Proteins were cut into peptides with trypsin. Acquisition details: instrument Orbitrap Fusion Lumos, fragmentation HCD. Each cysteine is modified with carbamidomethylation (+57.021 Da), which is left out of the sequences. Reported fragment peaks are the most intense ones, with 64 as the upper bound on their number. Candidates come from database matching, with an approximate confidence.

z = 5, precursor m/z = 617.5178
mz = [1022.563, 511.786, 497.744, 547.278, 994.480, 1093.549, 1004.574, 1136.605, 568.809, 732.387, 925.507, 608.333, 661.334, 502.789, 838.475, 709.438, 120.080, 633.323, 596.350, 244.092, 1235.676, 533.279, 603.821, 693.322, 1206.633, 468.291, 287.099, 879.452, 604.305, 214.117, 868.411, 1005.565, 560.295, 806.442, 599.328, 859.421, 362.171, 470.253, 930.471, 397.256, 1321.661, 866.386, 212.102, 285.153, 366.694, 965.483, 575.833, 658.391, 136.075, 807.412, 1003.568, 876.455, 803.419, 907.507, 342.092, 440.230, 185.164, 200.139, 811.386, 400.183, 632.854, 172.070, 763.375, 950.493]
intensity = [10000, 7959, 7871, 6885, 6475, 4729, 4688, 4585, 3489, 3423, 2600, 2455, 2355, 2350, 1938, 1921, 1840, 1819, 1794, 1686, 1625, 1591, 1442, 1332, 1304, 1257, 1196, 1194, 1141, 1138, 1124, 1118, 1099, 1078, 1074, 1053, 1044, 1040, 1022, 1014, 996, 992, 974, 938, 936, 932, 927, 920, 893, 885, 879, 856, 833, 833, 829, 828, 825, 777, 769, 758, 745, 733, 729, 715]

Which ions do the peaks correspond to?
- y3, 397.26
- y4, 468.29
- y5, 596.35
- y6, 709.44
- y7, 838.48
- y8, 925.51
- y9, 1022.56
- y9++, 511.79
- y10, 1136.61
- y10++, 568.81
- y11, 1235.68
- b4, 470.25
- b6, 732.39
- b6++, 366.69
- b7, 879.45
- b7++, 440.23
- b8, 994.48
- b8++, 497.74
- b9, 1093.55
- b9++, 547.28
- b10, 1206.63
- b10++, 603.82
- b11, 1321.66
- b11++, 661.33
- b14++, 811.39
- b15++, 868.41
- y8-H2O, 907.51
- y10-NH3++, 560.30
- y17-H2O++, 930.47
- b17-H2O++, 965.48
- GN internal, 172.07
- NP internal, 212.10
- VN internal, 214.12
- DQ internal, 244.09
- DGN internal, 287.10
- VFD internal, 362.17
- DGNI internal, 400.18
- immonium F, 120.08
- immonium Y, 136.08

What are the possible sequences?
KGHFYVFDVLDQDGNIVNPSEIQAHLK (near certain, 99%)

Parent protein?
Carnitine O-palmitoyltransferase 2, mitochondrial (Cpt2, P52825), residues 248 to 274.

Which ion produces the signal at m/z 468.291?
Peak m/z 468.291 -> y4: the last 4 residues (AHLK), charge 1+.

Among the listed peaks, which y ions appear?
y3, y4, y5, y6, y7, y8, y9, y10 and y11.

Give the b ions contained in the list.
b4, b6, b7, b8, b9, b10, b11, b14 and b15.